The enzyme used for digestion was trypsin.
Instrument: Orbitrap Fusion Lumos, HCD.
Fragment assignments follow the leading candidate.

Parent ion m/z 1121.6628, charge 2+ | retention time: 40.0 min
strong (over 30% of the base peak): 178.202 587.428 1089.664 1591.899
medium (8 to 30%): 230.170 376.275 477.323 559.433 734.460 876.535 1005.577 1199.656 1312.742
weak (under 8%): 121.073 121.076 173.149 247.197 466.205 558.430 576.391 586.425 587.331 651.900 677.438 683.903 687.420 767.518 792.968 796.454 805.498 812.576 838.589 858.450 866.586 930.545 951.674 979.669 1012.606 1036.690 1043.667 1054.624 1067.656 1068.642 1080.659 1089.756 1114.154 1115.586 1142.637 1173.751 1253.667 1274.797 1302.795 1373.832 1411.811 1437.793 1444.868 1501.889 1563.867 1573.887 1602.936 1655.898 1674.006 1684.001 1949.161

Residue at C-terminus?
Lysine, symbol K.

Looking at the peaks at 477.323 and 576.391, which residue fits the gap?
Peak-to-peak difference 99.068; matches valine (V), residue mass 99.068.

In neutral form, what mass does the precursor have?
The calculation (m/z − 1.00728) × 2 returns 2241.311 Da.

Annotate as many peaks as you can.
376.275 y1, 477.323 y2, 576.391 y3, 677.438 y4, 734.460 y5, 805.498 y6, 876.535 y7, 1005.577 y8, 1142.637 y9, 1199.656 y10, 1312.742 y11, 1411.811 y12, 1655.898 y14, 587.428 b1, 1043.667 b5, 683.903 b8^2, 1591.899 y14-64, 767.518 b3-64, 866.586 b4-64, 979.669 b5-64, 1036.690 b6-64, 1173.751 b7-64, 1302.795 b8-64, 1373.832 b9-64, 1444.868 b10-64, 1501.889 b11-64, 1602.936 b12-64, 559.433 a1, 1089.664 precursor-64^2, 230.170 tag ion

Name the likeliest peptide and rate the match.
[+229.1629]-K[+229.1629]PM[+15.9949]VLGHEAAGTVTK[+229.1629]
Certainty: very high, 99%

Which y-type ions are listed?
y1, y2, y3, y4, y5, y6, y7, y8, y9, y10, y11, y12 and y14.

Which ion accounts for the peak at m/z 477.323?
At m/z 477.323 the ion is y2, which denotes the last 2 residues (TK), charge 1+.

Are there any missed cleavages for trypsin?
None.